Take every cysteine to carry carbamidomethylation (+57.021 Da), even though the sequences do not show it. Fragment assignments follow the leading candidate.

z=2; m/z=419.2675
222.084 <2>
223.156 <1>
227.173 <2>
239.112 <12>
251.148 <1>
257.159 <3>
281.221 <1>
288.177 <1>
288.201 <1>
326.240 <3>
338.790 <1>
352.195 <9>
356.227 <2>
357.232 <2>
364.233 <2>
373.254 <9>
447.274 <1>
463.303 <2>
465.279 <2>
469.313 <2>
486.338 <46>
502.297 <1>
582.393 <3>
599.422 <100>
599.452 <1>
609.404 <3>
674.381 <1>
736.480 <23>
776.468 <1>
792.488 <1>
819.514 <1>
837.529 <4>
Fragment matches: 373.254 is y3; 486.338 is y4; 599.422 is y5; 736.480 is y6; 239.112 is b2; 352.195 is b3; 465.279 is b4; 257.159 is y2-NH3; 356.227 is y3-NH3; 469.313 is y4-NH3; 582.393 is y5-NH3; 447.274 is b4-H2O; 837.529 is parent; 223.156 is int(HL-CO); 227.173 is int(LL); 251.148 is int(HL); 326.240 is int(LLV); 364.233 is int(HLL); 463.303 is int(HLLV)
Suggested sequence: THLLVVR - confident, 98%
Formula: C38H68N12O9; Monoisotopic mass: 836.5232 Da; Bonds covered: 4 of 6; Protein: Phosphonates-binding protein (CCNA_00367, A0A0H3C4D8); Termini: one end was not made by the enzyme; Stretches of unproven order: V5-R7

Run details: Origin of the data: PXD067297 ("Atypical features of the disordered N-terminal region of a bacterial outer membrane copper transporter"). Sample organism: Caulobacter vibrioides NA1000. Sample conditions: strain: NA1000; medium: PYE. The protease here was trypsin. Instrument | timsTOF Pro.